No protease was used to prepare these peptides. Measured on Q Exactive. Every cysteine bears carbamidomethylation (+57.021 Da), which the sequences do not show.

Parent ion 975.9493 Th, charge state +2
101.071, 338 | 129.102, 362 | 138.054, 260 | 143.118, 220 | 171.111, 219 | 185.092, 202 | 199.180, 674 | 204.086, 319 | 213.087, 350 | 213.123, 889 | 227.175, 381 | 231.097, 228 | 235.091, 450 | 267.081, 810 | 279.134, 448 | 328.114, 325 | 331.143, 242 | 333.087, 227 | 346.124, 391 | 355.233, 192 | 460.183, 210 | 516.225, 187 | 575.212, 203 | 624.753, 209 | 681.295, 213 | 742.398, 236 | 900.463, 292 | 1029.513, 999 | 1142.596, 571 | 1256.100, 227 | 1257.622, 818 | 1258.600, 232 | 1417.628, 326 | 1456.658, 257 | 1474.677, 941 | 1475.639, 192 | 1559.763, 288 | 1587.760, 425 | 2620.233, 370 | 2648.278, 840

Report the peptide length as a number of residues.
17 amino acid residues.

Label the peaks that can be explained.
{"235.091": "y2", "227.175": "b2", "355.233": "b3", "742.398": "b6", "900.463": "b8", "1029.513": "b9", "1142.596": "b10", "1257.622": "b11", "1474.677": "b13", "1587.760": "b14", "346.124": "y3-H2O", "516.225": "y5-H2O", "1456.658": "b13-H2O", "199.180": "a2", "1559.763": "a14", "143.118": "internal GI-CO", "171.111": "internal GI", "213.087": "internal TE-H2O", "231.097": "internal TE", "331.143": "internal CGI", "333.087": "internal DCG", "460.183": "internal CGIE", "101.071": "imm. Q"}

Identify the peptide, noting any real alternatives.
1. IIQACRGTELDCGIETD: 0.99

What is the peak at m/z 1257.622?
It is b11 at m/z 1257.622: the first 11 residues (IIQACRGTELD), charge 1+.